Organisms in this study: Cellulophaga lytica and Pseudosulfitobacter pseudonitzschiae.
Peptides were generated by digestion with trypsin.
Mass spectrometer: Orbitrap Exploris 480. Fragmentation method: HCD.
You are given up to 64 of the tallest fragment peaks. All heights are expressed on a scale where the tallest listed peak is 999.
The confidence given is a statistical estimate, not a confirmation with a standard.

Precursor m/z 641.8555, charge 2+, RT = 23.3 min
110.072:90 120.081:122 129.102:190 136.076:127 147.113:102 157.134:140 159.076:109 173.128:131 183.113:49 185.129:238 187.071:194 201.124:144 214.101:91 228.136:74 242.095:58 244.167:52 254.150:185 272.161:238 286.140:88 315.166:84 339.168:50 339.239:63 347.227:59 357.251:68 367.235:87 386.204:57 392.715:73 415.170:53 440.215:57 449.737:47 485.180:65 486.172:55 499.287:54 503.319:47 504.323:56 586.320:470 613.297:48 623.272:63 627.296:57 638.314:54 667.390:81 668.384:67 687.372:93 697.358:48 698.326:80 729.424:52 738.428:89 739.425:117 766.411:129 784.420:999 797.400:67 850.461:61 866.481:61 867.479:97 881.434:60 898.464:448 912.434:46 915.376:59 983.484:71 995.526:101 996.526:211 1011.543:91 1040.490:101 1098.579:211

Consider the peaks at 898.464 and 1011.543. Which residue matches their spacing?
Gap 113.079: leucine or isoleucine (L/I), residue mass 113.084.

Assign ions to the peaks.
147.113 -> y1; 586.320 -> y5; 687.372 -> y6; 784.420 -> y7; 392.715 -> y7^2; 898.464 -> y8; 449.737 -> y8^2; 1011.543 -> y9; 1098.579 -> y10; 185.129 -> b2; 272.161 -> b3; 499.287 -> b5; 129.102 -> y1-H2O; 766.411 -> y7-H2O; 881.434 -> y8-NH3; 254.150 -> b3-H2O; 367.235 -> b4-H2O; 157.134 -> a2; 244.167 -> a3; 159.076 -> internal AS; 173.128 -> internal SL-CO; 183.113 -> internal SL-H2O; 201.124 -> internal SL; 228.136 -> internal LN; 315.166 -> internal SLN; 386.204 -> internal ASLN; 440.215 -> internal PNLD; 638.314 -> internal PTPNLD

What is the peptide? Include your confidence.
LASLNPTPNLDK (very high, 99%)

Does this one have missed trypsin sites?
Zero missed sites.

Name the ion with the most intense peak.
m/z 784.420 is labelled y7, which refers to the last 7 residues (PTPNLDK), charge 1+.

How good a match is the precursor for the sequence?
The m/z should be 641.8537 in theory, so the error is +2.8 ppm.